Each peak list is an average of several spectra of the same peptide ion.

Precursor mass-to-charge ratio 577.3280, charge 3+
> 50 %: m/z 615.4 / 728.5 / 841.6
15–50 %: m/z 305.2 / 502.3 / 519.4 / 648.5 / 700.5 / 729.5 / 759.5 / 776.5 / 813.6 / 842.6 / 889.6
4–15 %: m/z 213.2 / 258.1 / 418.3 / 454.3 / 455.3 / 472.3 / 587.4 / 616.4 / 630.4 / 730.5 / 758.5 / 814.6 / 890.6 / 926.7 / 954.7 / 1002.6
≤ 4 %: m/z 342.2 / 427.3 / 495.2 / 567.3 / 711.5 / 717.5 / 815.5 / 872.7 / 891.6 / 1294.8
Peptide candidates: {"RESELLILQETIASK": "99%"}
Backbone bonds with an ion: 9 of 14
Assigned peaks:
| m/z | ion |
|---|---|
| 305.2 | y(3) |
| 418.3 | y(4) |
| 519.4 | y(5) |
| 648.5 | y(6) |
| 776.5 | y(7) |
| 889.6 | y(8) |
| 1002.6 | y(9) |
| 502.3 | b(4) |
| 615.4 | b(5) |
| 728.5 | b(6) |
| 841.6 | b(7) |
| 954.7 | b(8) |
| 630.4 | y(6)-H2O |
| 758.5 | y(7)-H2O |
| 759.5 | y(7)-NH3 |
| 872.7 | y(8)-NH3 |
| 711.5 | b(6)-NH3 |
| 1294.8 | b(11)-H2O |
| 258.1 | a(2) |
| 587.4 | a(5) |
| 700.5 | a(6) |
| 813.6 | a(7) |
| 616.4 | b(5) 13C |
| 729.5 | b(6) 13C |
| 842.6 | b(7) 13C |
| 890.6 | y(8) 13C |

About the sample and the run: Sample: Zea mays. These are HCD spectra. Expect fragment mass errors of up to 0.5 m/z.